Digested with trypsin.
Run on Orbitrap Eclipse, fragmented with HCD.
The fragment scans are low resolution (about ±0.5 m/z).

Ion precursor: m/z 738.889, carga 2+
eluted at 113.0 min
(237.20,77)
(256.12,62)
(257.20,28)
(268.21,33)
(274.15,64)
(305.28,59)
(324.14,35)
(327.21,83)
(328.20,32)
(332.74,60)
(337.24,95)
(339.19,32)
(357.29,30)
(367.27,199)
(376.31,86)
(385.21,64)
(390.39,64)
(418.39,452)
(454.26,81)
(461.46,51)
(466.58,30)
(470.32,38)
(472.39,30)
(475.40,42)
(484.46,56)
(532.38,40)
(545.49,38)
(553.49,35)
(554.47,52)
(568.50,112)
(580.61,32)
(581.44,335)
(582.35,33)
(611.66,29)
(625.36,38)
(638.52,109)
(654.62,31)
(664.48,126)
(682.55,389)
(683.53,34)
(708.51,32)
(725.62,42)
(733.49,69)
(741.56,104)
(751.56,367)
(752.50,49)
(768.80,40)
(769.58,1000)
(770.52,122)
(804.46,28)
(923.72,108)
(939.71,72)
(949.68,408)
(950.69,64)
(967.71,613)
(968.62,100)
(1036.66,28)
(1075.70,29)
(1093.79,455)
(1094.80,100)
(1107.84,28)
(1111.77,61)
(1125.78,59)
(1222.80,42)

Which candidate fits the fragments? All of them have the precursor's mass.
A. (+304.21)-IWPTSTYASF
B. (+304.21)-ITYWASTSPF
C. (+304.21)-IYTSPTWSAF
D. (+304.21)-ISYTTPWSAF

Candidate C. Matched b and y ions stand at 2 for A, 3 for B, 9 for C and 6 for D.

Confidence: secure, 99%
Matched peaks: y2 at 237.20; y3 at 324.14; a1 at 390.39; b1 at 418.39; a2 at 553.49; b2 at 581.44; b2 13C at 582.35; a3 at 654.62; b3-H2O at 664.48; b3 at 682.55; b3 13C at 683.53; y6 at 708.51; a4 at 741.56; b4-H2O at 751.56; b4 at 769.58; b4 13C at 770.52; b6-H2O at 949.68; b6-H2O 13C at 950.69; b6 at 967.71; b6 13C at 968.62; b8-H2O at 1222.80